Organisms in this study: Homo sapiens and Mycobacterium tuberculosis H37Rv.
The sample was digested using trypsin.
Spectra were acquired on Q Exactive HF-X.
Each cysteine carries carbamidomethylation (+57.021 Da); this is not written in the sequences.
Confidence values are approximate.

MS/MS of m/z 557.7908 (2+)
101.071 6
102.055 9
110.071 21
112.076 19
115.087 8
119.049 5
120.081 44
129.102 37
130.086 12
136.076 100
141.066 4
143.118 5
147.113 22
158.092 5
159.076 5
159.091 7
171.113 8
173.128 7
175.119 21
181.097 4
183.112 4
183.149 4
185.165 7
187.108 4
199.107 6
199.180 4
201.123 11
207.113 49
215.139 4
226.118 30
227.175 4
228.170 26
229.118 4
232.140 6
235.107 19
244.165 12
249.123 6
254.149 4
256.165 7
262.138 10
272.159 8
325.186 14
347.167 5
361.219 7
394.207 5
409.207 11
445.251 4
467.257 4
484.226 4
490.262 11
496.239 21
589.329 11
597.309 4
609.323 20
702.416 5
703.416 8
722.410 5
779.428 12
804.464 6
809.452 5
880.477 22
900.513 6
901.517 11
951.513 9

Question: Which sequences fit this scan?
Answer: YATGILSFDK
Est. probability: 0.99
Alternatives: none found

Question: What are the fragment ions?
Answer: 136.076 [immonium Y], 207.113 [a(2)], 120.081 [immonium F], 129.102 [y(1)-H2O], 147.113 [y(1)], 880.477 [y(8)], 496.239 [y(4)], 609.323 [y(5)], 235.107 [b(2)], 779.428 [y(7)], 130.086 [y(1)-NH3], 201.123 [LS internal], 409.207 [y(3)], 262.138 [y(2)], 951.513 [y(9)], 272.159 [TGI internal], 171.113 [GI internal], 173.128 [LS-CO internal], 159.076 [TG internal], 722.410 [y(6)], 143.118 [GI-CO internal], 254.149 [TGI-H2O internal], 467.257 [y(9)-H2O 2+], 199.180 [IL-CO internal], 183.112 [LS-H2O internal], 141.066 [TG-H2O internal], 227.175 [IL internal]

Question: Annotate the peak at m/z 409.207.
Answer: Peak m/z 409.207 -> y(3): the last 3 residues (FDK), charge 1+.